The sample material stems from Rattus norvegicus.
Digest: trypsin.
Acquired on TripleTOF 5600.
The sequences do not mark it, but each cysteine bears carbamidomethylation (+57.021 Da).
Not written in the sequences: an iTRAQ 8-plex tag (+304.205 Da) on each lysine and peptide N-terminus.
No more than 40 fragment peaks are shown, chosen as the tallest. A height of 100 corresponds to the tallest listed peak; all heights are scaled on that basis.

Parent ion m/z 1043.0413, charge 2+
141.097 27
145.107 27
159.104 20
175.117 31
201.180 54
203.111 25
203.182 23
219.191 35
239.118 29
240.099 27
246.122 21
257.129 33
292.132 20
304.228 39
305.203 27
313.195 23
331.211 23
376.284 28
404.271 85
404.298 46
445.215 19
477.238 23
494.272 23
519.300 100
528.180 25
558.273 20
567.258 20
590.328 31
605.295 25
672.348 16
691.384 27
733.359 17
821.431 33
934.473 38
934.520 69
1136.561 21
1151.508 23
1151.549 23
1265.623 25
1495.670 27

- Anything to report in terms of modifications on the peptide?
  No reportable modification.

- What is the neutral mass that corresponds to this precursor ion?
  Neutral mass: 2084.068 Da; formula: (m/z − 1.00728) × 2.

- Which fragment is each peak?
  175.117 y1+, 331.211 y3+, 376.284 a1+, 477.238 y4-NH3+, 494.272 y4+, 519.300 b2+, 605.295 y5-NH3+, 691.384 b4+, 733.359 y6-NH3+, 821.431 y7+, 934.520 y8+, 1136.561 y10+, 1151.549 b8+, 1265.623 y11+

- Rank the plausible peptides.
  VDATEESDLAQQYGVR
Posterior probability: 0.99

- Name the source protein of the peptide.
  Protein disulfide-isomerase (P4hb, P04785), residues 84 to 99.

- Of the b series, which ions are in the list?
  b2, b4 and b8.

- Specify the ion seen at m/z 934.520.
  The peak at m/z 934.520 belongs to y8+, i.e. the last 8 residues (LAQQYGVR), charge 1+.

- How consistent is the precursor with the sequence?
  Theoretical m/z = 1043.0237, thus error = +16.9 ppm.